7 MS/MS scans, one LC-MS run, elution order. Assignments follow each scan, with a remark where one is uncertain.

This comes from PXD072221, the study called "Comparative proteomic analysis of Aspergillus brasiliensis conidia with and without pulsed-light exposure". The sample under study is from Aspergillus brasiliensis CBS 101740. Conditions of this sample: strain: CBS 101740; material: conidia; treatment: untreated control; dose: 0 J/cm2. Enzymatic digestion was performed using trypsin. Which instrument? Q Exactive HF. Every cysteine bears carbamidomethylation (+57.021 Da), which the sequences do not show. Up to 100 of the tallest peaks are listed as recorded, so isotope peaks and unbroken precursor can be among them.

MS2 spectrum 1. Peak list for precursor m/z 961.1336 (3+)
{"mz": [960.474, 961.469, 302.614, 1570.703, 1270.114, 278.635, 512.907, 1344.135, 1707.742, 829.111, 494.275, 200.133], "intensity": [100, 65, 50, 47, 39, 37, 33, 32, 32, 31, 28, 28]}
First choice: GHFGPLNTVHIHPAGTAYASGGEDGYVR via the M+1 peak
Est. probability: 60%
Runners-up: something else (confidence 40%)
Explained peaks: 1570.70 [y16], 1270.11 [y25^2+], 1707.74 [y17], 494.28 [y4]

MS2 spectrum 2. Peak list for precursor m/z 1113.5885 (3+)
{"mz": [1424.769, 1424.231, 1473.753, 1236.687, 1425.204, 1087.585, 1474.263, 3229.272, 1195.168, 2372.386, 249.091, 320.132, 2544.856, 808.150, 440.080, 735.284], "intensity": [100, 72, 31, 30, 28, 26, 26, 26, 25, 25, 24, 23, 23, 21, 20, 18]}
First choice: M(+15.99)TAAVGGNFIANPVWSTLGRQEITVHPIGGAR via the M+2 peak
Est. probability: 50%
Runners-up: M(+15.99)TAAVGGN(+0.98)FIANPVWSTLGRQEITVHPIGGAR via the M+1 peak (confidence 10%); something else (confidence 40%)
A deamidated peptide is hard to tell from a heavier isotope of the unmodified one.
Explained peaks, assuming the first: 1424.23 [y27^2+], 1236.69 [y23^2+], 1087.59 [y20^2+], 249.09 [b2], 320.13 [b3]

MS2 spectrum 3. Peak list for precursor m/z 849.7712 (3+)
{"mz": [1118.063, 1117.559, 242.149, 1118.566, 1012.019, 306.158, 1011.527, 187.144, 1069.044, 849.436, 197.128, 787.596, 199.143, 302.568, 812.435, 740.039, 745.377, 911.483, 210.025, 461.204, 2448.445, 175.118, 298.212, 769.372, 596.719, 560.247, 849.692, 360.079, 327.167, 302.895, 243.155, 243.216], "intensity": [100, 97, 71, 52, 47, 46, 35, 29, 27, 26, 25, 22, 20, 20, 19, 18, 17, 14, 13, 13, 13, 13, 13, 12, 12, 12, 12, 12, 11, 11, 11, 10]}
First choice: AAVAPDGNGGIYLALLTSGVREDMR via the M+1 peak
Est. probability: 90%
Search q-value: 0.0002 | Protein match: UDP-N-acetylglucosamine diphosphorylase (ASPBRDRAFT_48891, A0A1L9U4I9) | Species: Aspergillus brasiliensis | Residues whose order the peaks leave open: A1-V3, G7-I11, Y12-D23
Explained peaks: 1118.06 [y21^2+ iso1], 1117.56 [y21^2+], 242.15 [b3], 1118.57 [y21^2+ iso2], 306.16 [y2], 1011.53 [y19^2+], 1069.04 [y20^2+], 849.44 [parent^3+], 812.44 [y14^2+], 175.12 [y1], 298.21 [int(LAL)]

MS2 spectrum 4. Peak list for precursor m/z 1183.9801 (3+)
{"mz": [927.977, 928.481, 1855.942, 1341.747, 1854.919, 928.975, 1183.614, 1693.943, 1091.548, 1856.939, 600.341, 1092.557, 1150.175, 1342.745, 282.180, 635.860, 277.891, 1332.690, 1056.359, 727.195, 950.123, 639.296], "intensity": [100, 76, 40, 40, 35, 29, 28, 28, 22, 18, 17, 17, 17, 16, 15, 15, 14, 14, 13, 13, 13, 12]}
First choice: KLVGNAQLEFVAAPALAPPEVQVNPELLAEYEK via the M+2 peak
Est. probability: 60%
Runners-up: something else (confidence 40%)
Explained peaks: 927.98 [y16^2+], 928.48 [y16^2+ iso1], 1341.75 [b13], 1854.92 [y16], 928.98 [y16^2+ iso2], 1693.94 [b17], 1091.55 [y9], 600.34 [b11^2+], 1092.56 [y9 iso1], 1342.75 [b13 iso1], 282.18 [int(PAL)], 635.86 [b12^2+], 639.30 [y5]

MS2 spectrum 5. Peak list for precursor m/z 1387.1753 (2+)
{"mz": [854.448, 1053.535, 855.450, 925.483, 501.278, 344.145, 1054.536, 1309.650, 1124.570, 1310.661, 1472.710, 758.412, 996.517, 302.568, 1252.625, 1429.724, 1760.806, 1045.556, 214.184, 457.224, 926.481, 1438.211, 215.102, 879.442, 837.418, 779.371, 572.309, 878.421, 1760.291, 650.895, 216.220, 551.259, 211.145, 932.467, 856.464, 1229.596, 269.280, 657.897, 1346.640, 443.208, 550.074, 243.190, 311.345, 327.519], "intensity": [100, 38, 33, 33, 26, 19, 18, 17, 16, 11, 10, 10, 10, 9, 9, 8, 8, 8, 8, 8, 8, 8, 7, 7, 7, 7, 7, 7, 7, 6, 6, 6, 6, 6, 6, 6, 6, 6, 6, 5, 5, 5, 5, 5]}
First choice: VDVALPSATQN(+0.98)EVSGEEAQALINAGCK via the M+1 peak
Est. probability: 20%
Runners-up: VDVALPSATQNEVSGEEAQALINAGCK via the M+2 peak (confidence 10%); something else (confidence 70%)
A deamidated peptide is hard to tell from a heavier isotope of the unmodified one.
Explained peaks, assuming the first: 854.45 [b9], 855.45 [b9 iso1], 344.15 [int(N(+0.98)EV)], 1045.56 [y10], 215.10 [b2]

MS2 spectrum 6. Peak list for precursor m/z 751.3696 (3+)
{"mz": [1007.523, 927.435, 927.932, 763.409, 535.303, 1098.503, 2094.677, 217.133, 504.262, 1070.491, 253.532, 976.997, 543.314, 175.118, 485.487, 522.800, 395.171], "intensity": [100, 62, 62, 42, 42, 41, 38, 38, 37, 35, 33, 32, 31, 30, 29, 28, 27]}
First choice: LGEVAVSSDAFFPFIDNVFR and a sodium ion in place of a proton (+21.982 Da), position not fixed by the fragments
Est. probability: 40%
Runners-up: something else (confidence 60%)
Explained peaks: 1007.52 [y8], 927.44 [y16^2+], 927.93 [y16^2+ iso1], 763.41 [y6], 535.30 [y4], 1098.50 [b11], 504.26 [y8^2+], 977.00 [y17^2+], 175.12 [y1]

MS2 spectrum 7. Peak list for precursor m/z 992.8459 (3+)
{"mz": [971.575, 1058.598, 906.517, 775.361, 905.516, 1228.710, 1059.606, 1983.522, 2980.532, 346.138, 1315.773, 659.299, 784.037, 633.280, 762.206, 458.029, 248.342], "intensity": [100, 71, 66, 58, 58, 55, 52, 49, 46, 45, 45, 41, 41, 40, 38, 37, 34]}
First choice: AFADALDAIPM(+15.99)TLAENSGLSPIETLASIK via the M+1 peak
Est. probability: 50%
Runners-up: AFADALDAIPM(+15.99)TLAEN(+0.98)SGLSPIETLASIK (confidence 10%); something else (confidence 40%)
A deamidated peptide is hard to tell from a heavier isotope of the unmodified one.
Explained peaks, assuming the first: 971.58 [y9], 1058.60 [y10], 775.36 [b8], 1228.71 [y12], 1059.61 [y10 iso1]